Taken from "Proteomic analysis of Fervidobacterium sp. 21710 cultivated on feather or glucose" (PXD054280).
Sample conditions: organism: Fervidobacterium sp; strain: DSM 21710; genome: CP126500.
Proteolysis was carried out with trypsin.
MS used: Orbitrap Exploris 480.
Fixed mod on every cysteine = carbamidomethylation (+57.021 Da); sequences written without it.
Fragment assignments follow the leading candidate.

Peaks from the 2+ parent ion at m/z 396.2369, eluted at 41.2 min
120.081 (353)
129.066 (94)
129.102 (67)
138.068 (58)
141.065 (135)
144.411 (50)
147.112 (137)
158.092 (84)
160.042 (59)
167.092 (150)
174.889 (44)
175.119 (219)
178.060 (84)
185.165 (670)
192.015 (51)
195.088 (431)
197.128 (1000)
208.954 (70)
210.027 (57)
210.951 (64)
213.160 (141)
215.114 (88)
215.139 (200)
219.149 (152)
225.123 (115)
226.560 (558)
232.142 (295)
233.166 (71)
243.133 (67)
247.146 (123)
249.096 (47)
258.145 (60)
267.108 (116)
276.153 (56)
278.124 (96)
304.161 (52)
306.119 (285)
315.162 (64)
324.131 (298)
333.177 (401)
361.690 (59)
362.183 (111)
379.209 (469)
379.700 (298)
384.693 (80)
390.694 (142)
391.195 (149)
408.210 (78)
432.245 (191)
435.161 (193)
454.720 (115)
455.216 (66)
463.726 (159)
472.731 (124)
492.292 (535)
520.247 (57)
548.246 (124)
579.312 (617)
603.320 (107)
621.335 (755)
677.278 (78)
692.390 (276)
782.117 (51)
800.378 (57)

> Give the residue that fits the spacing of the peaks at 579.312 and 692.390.
Observed difference: 113.078. Matching residue: leucine or isoleucine (L/I). Residue mass: 113.084.

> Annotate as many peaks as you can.
y_1 +K: 147.112
y_2 +E: 276.153
y_3 +G: 333.177
y_4 +V: 432.245
y_5 +F: 579.312
y_6 +L: 692.390
b_2 +VL: 213.160
y_1-H2O: 129.102
y_2-H2O: 258.145
y_3-H2O: 315.162
a_2: 185.165
imm(F): 120.081

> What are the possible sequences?
VLFVGEK
How sure: 99%
Close rivals: none in contention